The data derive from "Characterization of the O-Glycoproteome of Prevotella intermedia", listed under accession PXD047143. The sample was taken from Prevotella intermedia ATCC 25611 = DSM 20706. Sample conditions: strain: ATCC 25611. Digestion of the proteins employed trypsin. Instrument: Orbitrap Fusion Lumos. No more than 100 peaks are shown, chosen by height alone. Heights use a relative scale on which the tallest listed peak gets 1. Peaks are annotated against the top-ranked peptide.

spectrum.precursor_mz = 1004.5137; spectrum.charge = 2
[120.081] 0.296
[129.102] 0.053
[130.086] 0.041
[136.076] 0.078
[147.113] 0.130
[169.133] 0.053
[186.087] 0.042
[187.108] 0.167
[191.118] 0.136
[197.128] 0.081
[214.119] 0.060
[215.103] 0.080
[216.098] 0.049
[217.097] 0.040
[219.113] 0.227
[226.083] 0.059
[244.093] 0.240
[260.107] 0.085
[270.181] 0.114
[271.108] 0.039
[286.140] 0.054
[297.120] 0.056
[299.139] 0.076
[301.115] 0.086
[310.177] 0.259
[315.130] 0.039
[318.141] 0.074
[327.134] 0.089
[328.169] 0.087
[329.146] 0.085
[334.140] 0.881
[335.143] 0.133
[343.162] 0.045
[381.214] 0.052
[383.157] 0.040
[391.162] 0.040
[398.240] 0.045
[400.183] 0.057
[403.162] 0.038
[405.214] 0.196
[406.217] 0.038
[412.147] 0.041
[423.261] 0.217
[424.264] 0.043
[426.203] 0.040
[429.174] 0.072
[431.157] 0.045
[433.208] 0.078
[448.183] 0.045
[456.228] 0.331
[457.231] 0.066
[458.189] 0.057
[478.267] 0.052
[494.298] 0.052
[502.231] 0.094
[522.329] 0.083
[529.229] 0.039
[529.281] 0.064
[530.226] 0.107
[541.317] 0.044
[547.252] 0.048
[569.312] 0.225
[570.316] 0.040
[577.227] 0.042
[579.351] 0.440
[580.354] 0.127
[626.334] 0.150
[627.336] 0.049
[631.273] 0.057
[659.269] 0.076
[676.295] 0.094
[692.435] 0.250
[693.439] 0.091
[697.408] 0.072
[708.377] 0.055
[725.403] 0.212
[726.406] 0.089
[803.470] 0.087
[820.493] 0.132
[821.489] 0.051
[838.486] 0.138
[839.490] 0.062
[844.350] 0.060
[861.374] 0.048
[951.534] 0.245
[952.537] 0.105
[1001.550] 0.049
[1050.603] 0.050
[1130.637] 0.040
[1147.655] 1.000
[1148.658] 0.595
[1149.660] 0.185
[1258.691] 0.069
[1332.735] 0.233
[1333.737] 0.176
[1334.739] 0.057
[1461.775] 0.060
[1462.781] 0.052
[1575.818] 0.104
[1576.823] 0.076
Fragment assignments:
mz,ion
120.081,Imm-F
129.102,y1-H2O
130.086,y1-NH3
136.076,Imm-Y
147.113,y1
169.133,int PV-CO
186.087,int GQ
187.108,int DV-CO
191.118,a2
197.128,int PV
214.119,int VN
215.103,int DV
216.098,int NE-CO
219.113,b2
226.083,int NE-H2O
244.093,int NE
260.107,int MQ
270.181,int IGV
286.140,int ADV
297.120,int EGQ-H2O
301.115,int NEG
310.177,y2
315.130,int EGQ
328.169,int PVM
329.146,int DVN
334.140,b3
335.143,b3 13C
343.162,int VNE
398.240,int QIGV
400.183,int ADVN
405.214,a4
406.217,a4 13C
423.261,y3
424.264,y3 13C
429.174,int NEGQ
433.208,b4
456.228,int QPVM
457.231,int QPVM 13C
458.189,int DVNE
522.329,y4
530.226,b5-NH3
547.252,b5
569.312,int PVMQI
570.316,int PVMQI 13C
579.351,y5
580.354,y5 13C
626.334,int PVMQIG
627.336,int PVMQIG 13C
659.269,b6-NH3
676.295,b6
692.435,y6
693.439,y6 13C
803.470,y7-NH3
820.493,y7
821.489,y7 13C
844.350,b8-NH3
861.374,b8
951.534,y8
952.537,y8 13C
1050.603,y9
1130.637,y10-NH3
1147.655,y10
1148.658,y10 13C
1149.660,y10 13C2
1258.691,y11-NH3
1332.735,y12
1333.737,y12 13C
1334.739,y12 13C2
1461.775,y13
1462.781,y13 13C
1575.818,y14
1576.823,y14 13C
Plausible peptides:
1) FADVNEGQPVMQIGVLYK (high)
Molecular formula: C91H142N22O27S | Error: -0.3 ppm | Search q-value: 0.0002 | Precursor neutral mass: 2007.013 Da